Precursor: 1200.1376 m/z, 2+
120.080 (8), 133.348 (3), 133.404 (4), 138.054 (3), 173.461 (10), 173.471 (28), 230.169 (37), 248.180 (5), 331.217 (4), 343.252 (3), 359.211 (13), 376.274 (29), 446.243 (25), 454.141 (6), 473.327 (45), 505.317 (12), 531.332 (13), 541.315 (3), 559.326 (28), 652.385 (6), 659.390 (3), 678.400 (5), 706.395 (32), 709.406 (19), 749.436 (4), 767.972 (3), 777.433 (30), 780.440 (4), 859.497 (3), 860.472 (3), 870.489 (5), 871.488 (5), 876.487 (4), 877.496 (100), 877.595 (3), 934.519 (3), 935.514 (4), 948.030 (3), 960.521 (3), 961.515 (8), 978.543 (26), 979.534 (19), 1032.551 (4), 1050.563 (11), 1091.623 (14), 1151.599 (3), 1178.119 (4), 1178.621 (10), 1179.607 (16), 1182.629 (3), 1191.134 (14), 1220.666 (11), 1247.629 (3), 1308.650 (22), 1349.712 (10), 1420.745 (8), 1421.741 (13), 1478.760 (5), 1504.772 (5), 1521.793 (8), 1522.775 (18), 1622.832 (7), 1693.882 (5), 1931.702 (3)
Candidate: [+229.1629]-ESIFATTAEELTPAGFEK[+229.1629]
How sure: very high
Modifications: a TMT 6/10/11-plex tag on the N-terminus and a TMT 6/10/11-plex tag on K18
Bonds covered: 17 of 17
Source protein: Twinfilin (CTHT_0021560, G0S3K3)
Observed mass: 2398.261 Da
Order not fixed by the main ion series: none
Peak labels: {"imm. F": 120.080, "cleaved tag": 230.169, "a1": 331.217, "b1": 359.211, "y1": 376.274, "b2": 446.243, "y2": 505.317, "a3": 531.332, "b3-H2O": 541.315, "b3": 559.326, "y3": 652.385, "a4": 678.400, "b4": 706.395, "y4": 709.406, "a5": 749.436, "b5": 777.433, "y5": 780.440, "b6-H2O": 860.472, "y6": 877.496, "b7-H2O": 961.515, "y7": 978.543, "b7": 979.534, "b8-H2O": 1032.551, "b8": 1050.563, "y8": 1091.623, "b9": 1179.607, "parent-H2O^2+": 1191.134, "y9": 1220.666, "b10": 1308.650, "y10": 1349.712, "y11": 1420.745, "b11": 1421.741, "b12-H2O": 1504.772, "y12": 1521.793, "b12": 1522.775, "y13": 1622.832, "y14": 1693.882}

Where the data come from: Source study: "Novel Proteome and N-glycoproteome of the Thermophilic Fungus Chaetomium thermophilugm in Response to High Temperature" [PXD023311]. The biological material was derived from Thermochaetoides thermophila. Sample details: strain: CGMCC 3.17990; material: mycelium; medium: CCM medium; time: 3 days growth; temperature: 30, 50 and 55 °C mixed in one TMT set; fraction: 14. Protein digestion was performed with trypsin. The spectra come from Q Exactive Plus, and fragmentation was by HCD.